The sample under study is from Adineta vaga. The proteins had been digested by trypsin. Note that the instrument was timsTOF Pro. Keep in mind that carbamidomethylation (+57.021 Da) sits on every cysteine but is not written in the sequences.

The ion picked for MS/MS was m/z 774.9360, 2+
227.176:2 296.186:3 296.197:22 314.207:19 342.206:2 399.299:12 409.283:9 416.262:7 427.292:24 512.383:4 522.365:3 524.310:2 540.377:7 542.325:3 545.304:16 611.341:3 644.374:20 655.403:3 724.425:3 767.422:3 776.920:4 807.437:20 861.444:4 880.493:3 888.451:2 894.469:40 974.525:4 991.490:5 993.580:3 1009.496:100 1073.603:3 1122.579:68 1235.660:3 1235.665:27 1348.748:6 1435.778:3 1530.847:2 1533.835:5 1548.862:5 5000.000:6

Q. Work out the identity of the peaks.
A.
y3 +QLR 416.262
y4 +E 545.304
y5 +V 644.374
y6 +Y 807.437
y7 +S 894.469
y8 +D 1009.496
y9 +I 1122.579
y10 +L 1235.665
y11 +I 1348.748
y12 +S 1435.778
b3 +LSI 314.207
b4 +L 427.292
b5 +I 540.377
b6 +D 655.403
y8-H2O 991.490
b3-H2O 296.197
b4-H2O 409.283
b5-H2O 522.365
b7-H2O 724.425
a4 399.299
a5 512.383
prec 1548.862
int(IL) 227.176
int(LID) 342.206

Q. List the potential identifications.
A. LSILIDSYVEQLR
Reliability: 99%
Could also be: -

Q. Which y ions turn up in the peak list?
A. y3, y4, y5, y6, y7, y8, y9, y10, y11 and y12.

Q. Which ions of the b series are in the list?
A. b3, b4, b5 and b6.

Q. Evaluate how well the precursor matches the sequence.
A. The theoretical value, m/z 774.9352, yields a relative error of +1.0 ppm.

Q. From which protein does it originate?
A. BTB domain-containing protein (EDS130_LOCUS8, A0A813MBA5, Adineta ricciae), residues 356 to 368; number of other genes with the same peptide: 4.